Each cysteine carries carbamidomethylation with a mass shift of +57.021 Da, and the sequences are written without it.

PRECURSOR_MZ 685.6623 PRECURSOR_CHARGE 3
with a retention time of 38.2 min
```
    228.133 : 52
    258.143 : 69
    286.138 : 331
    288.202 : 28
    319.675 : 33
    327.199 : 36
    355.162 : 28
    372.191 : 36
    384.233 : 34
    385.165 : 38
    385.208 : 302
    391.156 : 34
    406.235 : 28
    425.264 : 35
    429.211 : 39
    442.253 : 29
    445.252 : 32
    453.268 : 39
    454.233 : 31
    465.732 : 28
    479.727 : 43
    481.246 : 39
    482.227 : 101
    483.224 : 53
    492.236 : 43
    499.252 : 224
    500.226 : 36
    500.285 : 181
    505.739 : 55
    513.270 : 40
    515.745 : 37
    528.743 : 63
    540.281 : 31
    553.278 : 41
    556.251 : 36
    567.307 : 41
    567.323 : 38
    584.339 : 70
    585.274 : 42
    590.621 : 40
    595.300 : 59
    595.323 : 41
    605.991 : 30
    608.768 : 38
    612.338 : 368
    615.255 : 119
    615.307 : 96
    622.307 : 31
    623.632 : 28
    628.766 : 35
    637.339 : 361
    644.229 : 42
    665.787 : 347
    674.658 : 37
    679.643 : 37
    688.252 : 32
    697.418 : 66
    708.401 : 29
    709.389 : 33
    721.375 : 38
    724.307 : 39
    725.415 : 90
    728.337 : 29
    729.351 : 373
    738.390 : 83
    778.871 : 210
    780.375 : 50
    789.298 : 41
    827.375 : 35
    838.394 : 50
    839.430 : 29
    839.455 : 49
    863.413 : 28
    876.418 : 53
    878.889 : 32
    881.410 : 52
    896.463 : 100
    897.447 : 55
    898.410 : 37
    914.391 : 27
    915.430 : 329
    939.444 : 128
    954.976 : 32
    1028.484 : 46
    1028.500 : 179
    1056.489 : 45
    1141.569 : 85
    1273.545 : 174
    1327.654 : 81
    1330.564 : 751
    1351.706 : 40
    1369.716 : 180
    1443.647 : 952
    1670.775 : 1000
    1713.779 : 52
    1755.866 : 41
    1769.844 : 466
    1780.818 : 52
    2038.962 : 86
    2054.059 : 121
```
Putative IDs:
  DGLVNILGGCCGTTPDHIR, probability 0.99
Mods: only the fixed ones | Chemical formula: C84H139N27O29S2 | Calculated mass: 2053.9673 Da | Precursor mass error: -1.1 ppm | Matched intensity: 63% | Bond coverage: 15 of 18 | Organism: Caulobacter vibrioides | Neutral mass: 2053.965 Da
Identified fragments: 288.202: y2+, 425.264: y3+, 540.281: y4+, 637.339: y5+, 738.390: y6+, 839.430: y7+, 896.463: y8+, 1056.489: y9+, 528.743: y9++, 608.768: y10++, 1273.545: y11+, 1330.564: y12+, 665.787: y12++, 1443.647: y13+, 778.871: y14++, 1670.775: y15+, 1769.844: y16+, 590.621: y16+++, 286.138: b3+, 385.208: b4+, 499.252: b5+, 612.338: b6+, 725.415: b7+, 839.455: b9+, 721.375: y6-NH3+, 628.766: y11-NH3++, 827.375: y15-NH3++, 876.418: y16-H2O++, 481.246: b5-H2O+, 482.227: b5-NH3+, 595.300: b6-NH3+, 708.401: b7-NH3+, 258.143: a3+, 584.339: a6+, 228.133: NI internal

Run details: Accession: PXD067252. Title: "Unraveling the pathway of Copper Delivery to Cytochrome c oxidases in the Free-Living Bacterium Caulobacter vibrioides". Sample origin: Caulobacter vibrioides NA1000. The digestion used trypsin. What were the spectra measured on? timsTOF Pro.